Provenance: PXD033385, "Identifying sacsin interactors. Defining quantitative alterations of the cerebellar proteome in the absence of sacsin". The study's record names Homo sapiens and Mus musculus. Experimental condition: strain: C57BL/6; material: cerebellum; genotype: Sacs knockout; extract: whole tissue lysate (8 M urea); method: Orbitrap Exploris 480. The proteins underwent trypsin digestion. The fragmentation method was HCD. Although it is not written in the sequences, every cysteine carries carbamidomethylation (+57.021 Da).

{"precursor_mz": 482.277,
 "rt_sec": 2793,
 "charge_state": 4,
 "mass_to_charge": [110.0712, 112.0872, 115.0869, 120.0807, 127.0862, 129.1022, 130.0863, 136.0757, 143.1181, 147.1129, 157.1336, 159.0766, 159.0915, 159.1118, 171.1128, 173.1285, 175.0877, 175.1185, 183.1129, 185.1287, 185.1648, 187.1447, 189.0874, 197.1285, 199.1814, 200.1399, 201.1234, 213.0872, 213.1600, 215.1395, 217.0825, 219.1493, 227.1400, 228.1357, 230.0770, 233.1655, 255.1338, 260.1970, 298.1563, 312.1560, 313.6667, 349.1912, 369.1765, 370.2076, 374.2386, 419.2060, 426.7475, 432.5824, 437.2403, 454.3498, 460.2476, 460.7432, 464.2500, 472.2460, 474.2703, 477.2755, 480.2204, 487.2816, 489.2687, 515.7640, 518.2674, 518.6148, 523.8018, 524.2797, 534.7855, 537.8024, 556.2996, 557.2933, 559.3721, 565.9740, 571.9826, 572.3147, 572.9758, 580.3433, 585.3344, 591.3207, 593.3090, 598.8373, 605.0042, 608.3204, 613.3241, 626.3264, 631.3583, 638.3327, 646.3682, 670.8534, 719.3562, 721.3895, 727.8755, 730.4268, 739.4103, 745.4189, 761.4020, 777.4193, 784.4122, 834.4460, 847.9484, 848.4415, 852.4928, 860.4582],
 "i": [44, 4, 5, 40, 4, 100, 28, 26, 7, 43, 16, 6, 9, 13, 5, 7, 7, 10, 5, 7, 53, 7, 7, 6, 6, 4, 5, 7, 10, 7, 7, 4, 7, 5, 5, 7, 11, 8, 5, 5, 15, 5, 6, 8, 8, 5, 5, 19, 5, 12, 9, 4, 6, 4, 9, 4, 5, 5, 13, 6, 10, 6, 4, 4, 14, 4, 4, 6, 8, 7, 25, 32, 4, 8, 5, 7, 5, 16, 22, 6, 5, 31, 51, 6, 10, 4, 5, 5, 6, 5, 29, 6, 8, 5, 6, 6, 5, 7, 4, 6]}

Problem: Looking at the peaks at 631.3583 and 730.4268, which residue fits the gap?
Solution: Difference 99.0685, in line with valine (V) (residue mass 99.0684).

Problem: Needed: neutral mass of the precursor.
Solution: Multiplying (m/z − 1.00728) by 4 gives a neutral mass of 1925.079 Da.

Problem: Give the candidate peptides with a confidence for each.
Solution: LVFRDVKDTILHDNLK
Confidence: near certain

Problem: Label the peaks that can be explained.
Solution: y(1)-H2O at 129.1022 | a(2) at 185.1648 | b(5) at 631.3583 | H immonium at 110.0712 | y(1) at 147.1129 | F immonium at 120.0807 | y(14) 3+ iso1 at 572.3147 | y(5) at 626.3264 | y(6) at 739.4103 | y(1)-NH3 at 130.0863 | y(14) 3+ at 571.9826 | y(15) 3+ at 605.0042 | y(11) 3+ at 432.5824 | y(10) 2+ at 598.8373 | y(5) 2+ at 313.6667 | y(9) 2+ at 534.7855 | y(4) at 489.2687 | b(2) at 213.1600 | y(2) at 260.1970 | y(3) at 374.2386 | y(6) 2+ at 370.2076 | internal TI at 215.1395 | internal TI-CO at 187.1447 | internal DT at 217.0825 | internal DT-CO at 189.0874 | internal TI-H2O at 197.1285 | y(5)-H2O at 608.3204 | internal FRD at 419.2060 | y(6)-H2O at 721.3895 | b(10)-H2O 2+ at 585.3344 | internal LHDN at 480.2204 | internal DN at 230.0770 | internal NL at 228.1357 | b(6) at 730.4268 | b(8) 2+ at 487.2816 | y(7) 2+ at 426.7475 | b(9) 2+ at 537.8024 | R-NH3 immonium at 112.0872 | b(14) 3+ at 556.2996 | y(4)-NH3 at 472.2460 | y(8) 2+ at 477.2755 | y(7) at 852.4928 | internal NL-CO at 200.1399

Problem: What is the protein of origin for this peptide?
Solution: Guanine nucleotide-binding protein subunit alpha-13 (GNA13, Q14344, Homo sapiens), residues 357 to 372 (shared; other genes: 1).

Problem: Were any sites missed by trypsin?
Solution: Number missed: 2, directly after R4 and K7.

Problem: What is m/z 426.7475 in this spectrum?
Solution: For m/z 426.7475, the assignment is y(7) 2+: the last 7 residues (ILHDNLK), charge 2+.

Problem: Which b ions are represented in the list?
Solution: b2, b5, b6, b8, b9 and b14.